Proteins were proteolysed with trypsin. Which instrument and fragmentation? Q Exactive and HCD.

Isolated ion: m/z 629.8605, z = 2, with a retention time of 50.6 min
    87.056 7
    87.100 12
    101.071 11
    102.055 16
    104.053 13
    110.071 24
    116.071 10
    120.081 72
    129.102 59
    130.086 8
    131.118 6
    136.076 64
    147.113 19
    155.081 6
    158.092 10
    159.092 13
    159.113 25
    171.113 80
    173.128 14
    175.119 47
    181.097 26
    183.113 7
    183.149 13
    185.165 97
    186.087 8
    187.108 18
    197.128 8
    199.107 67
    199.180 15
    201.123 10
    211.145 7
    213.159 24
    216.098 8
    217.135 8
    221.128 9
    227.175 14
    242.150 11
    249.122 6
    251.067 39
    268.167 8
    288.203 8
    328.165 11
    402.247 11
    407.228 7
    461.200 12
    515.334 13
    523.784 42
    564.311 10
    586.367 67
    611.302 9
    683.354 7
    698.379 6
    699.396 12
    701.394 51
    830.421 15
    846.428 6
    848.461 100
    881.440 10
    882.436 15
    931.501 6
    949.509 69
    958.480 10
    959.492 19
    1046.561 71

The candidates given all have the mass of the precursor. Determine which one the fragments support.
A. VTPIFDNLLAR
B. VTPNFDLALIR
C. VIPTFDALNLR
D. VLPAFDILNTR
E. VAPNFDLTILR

C, which is VIPTFDALNLR.

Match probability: 0.99
Fragment ions: 87.056 = N immonium, 120.081 = F immonium, 158.092 = y1-NH3, 171.113 = PT-CO internal, 175.119 = y1, 181.097 = PT-H2O internal, 183.149 = IP-CO internal, 185.165 = a2, 199.107 = PT internal, 211.145 = IP internal, 213.159 = b2, 221.128 = TF-CO internal, 249.122 = TF internal, 288.203 = y2, 402.247 = y3, 461.200 = PTFD internal, 515.334 = y4, 523.784 = y9(2+), 586.367 = y5, 701.394 = y6, 848.461 = y7, 931.501 = y8-H2O, 949.509 = y8, 1046.561 = y9